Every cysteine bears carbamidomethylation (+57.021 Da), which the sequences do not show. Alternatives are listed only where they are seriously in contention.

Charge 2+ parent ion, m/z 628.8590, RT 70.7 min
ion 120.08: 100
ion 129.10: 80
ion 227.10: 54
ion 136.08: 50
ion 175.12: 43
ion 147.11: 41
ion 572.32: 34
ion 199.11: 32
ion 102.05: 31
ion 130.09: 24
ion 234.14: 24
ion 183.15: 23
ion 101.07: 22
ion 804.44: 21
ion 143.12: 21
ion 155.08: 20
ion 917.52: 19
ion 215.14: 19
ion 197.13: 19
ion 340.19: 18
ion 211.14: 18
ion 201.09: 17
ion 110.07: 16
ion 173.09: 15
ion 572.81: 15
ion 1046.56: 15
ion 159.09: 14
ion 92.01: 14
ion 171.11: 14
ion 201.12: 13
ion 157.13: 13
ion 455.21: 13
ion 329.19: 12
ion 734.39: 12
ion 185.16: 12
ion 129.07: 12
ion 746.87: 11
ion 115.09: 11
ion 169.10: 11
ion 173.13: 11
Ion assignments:
y_1 +K: 147.11
y_2 +S: 234.14
y_8: 804.44
y_9 +I: 917.52
y_10 +E: 1046.56
y_11^2 +P: 572.32
b_2 +LP: 211.14
b_3 +E: 340.19
y_1-18: 129.10
y_1-17: 130.09
a_2: 183.15
internal PEID: 455.21
imm E: 102.05
What it could be:
  LPEIDSAALLSK (confidence 99%)
Chemical formula: C56H97N13O19; Theoretical neutral mass: 1255.7024 Da; Cleavages seen: 6 of 11; From protein: Uncharacterized protein (PANT1444_LOCUS16230, A0A7S0HU85); Neutral mass: 1255.703 Da

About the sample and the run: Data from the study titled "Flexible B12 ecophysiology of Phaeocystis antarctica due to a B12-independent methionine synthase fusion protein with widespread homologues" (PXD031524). The sample analysed here came from Phaeocystis antarctica. Proteolysis: trypsin. Instrument for these spectra: Q Exactive.